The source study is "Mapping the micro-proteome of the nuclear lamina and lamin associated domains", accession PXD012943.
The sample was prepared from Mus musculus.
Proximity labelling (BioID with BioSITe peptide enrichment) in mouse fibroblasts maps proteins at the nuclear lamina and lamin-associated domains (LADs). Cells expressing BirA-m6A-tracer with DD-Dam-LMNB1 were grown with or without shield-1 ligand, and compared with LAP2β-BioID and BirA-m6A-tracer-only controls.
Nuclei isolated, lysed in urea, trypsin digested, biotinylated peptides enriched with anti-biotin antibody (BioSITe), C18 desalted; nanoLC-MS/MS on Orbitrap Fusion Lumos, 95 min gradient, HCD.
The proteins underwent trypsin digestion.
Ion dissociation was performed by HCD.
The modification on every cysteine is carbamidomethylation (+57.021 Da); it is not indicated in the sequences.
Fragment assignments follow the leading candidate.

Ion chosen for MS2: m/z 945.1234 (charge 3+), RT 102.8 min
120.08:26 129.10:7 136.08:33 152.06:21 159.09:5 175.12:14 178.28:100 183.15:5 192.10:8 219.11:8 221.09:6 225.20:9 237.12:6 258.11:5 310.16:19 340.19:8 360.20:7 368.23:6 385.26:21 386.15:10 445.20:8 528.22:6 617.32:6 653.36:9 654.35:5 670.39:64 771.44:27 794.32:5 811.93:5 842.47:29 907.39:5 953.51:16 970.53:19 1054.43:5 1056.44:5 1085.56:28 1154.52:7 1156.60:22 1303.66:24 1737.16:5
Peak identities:
y1: 175.12
y3: 385.26
y6: 670.39
y7: 771.44
y8: 842.47
y9: 970.53
y10: 1085.56
y11: 1156.60
y12: 1303.66
b8: 794.32
y3-NH3: 368.23
y6-NH3: 653.36
y9-NH3: 953.51
a2: 237.12
internal-FA: 219.11
internal-IM(+15.99)V: 360.20
internal-PCGA: 386.15
imm F: 120.08
imm Y: 136.08
Best match: YTPCGAGSYTIM(+15.99)VLFADQATPTSPIR
Match probability: 90%
Chemical formula: C125H193N31O40S2
Monoisotopic mass: 2832.3463 Da
Intensity explained: 60%
From protein: Filamin-A (Flna, Q8BTM8)
Location: 838-863
Organism: Mus musculus
Stretches of unproven order: Y1-S8, Y9-L14, P21-S23, P24-I25